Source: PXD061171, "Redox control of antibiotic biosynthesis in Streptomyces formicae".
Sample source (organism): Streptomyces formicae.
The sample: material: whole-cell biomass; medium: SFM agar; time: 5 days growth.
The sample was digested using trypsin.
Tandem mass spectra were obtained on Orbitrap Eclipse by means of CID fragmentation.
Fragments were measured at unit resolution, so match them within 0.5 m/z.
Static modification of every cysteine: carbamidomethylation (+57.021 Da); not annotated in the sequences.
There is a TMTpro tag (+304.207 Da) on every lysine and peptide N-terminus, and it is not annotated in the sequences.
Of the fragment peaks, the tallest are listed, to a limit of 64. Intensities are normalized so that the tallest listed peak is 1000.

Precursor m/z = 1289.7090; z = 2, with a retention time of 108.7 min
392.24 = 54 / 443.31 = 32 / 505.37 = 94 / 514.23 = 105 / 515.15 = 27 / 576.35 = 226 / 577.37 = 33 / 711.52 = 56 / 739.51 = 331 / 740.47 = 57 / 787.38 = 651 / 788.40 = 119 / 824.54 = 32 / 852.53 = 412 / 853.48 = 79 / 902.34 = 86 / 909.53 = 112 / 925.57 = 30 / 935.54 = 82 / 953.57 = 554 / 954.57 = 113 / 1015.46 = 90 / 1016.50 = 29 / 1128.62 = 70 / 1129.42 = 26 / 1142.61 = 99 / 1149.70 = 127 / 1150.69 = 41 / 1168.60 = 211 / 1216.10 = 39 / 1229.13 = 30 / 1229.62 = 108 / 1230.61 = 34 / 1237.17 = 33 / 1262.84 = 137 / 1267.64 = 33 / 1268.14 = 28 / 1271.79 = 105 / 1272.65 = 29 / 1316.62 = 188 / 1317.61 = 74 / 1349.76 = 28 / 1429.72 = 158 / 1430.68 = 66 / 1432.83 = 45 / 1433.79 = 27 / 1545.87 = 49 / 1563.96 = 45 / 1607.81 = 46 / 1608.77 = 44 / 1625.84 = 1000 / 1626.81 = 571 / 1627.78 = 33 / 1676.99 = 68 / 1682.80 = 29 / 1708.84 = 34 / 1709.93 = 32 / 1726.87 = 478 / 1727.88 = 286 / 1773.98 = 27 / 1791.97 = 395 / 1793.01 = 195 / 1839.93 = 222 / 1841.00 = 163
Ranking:
#1 SLAYLTPVLSTLLDGSEAPNGR - 0.99
Modifications: only the fixed ones
Formula: C108[13C]7H189N27[15N]2O37
Calculated mass: 2577.3975 Da
Mass error: +2.3 ppm
Bonds covered: 15 of 21
Protein match: Putative helicase (KY5_4359c, A0A291QCZ7)
Location: 12-33
Protein's organism: Streptomyces formicae
Peak identities: b1 (392.24) | y4 (443.31) | b2 (505.37) | y5 (514.23) | y5 iso1 (515.15) | b3 (576.35) | b3 iso1 (577.37) | a4 (711.52) | b4 (739.51) | b4 iso1 (740.47) | y8 (787.38) | y8 iso1 (788.40) | a5 (824.54) | b5 (852.53) | b5 iso1 (853.48) | y9 (902.34) | a6 (925.57) | b6-H2O (935.54) | b6 (953.57) | b6 iso1 (954.57) | y10 (1015.46) | y10 iso1 (1016.50) | y11 (1128.62) | y11 iso1 (1129.42) | b8 (1149.70) | b8 iso1 (1150.69) | y12 (1229.62) | y12 iso1 (1230.61) | b9 (1262.84) | y13 (1316.62) | y13 iso1 (1317.61) | b10 (1349.76) | y14 (1429.72) | y14 iso1 (1430.68) | b11-H2O (1432.83) | b11-H2O iso1 (1433.79) | b12-H2O (1545.87) | b12 (1563.96) | y16-H2O (1607.81) | y16 (1625.84) | y16 iso1 (1626.81) | b13 (1676.99) | y17-H2O (1708.84) | y17 (1726.87) | y17 iso1 (1727.88) | b14-H2O (1773.98) | b14 (1791.97) | b14 iso1 (1793.01) | y18 (1839.93) | y18 iso1 (1841.00)